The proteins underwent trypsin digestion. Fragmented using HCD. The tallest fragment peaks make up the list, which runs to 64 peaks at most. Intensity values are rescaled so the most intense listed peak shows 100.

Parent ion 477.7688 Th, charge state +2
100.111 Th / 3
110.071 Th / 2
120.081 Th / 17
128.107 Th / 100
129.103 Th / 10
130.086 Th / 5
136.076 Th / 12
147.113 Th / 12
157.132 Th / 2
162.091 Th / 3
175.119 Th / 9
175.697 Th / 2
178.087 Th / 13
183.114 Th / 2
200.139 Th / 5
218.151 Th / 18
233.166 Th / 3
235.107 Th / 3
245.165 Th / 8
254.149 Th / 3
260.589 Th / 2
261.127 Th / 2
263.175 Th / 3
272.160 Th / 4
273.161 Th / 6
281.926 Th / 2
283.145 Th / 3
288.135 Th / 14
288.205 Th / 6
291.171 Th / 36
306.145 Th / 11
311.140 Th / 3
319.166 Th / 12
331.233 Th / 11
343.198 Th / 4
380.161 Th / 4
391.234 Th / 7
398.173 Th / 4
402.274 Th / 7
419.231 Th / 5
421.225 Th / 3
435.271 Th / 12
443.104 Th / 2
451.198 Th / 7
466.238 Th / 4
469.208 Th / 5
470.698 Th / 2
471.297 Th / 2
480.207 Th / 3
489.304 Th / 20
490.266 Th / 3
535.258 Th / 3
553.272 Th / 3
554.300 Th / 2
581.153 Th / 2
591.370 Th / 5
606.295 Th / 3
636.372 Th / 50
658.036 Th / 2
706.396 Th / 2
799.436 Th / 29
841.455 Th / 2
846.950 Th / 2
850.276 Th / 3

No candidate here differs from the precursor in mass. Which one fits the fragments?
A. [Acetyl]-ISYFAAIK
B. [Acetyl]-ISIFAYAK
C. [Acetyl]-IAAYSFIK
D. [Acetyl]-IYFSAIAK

D: [Acetyl]-IYFSAIAK.

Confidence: 0.99
Peak identities: 120.081 = imm. F, 128.107 = a1, 129.103 = y1-18, 130.086 = y1-17, 136.076 = imm. Y, 147.113 = y1, 200.139 = y2-18, 218.151 = y2, 235.107 = FS internal, 254.149 = SAI-18 internal, 272.160 = SAI internal, 283.145 = YF-28 internal, 288.135 = FSA-18 internal, 291.171 = a2, 306.145 = FSA internal, 311.140 = YF internal, 319.166 = b2, 331.233 = y3, 343.198 = SAIA internal, 380.161 = YFS-18 internal, 398.173 = YFS internal, 402.274 = y4, 419.231 = FSAI internal, 466.238 = b3, 469.208 = YFSA internal, 471.297 = y5-18, 489.304 = y5, 535.258 = b4-18, 553.272 = b4, 606.295 = b5-18, 636.372 = y6, 799.436 = y7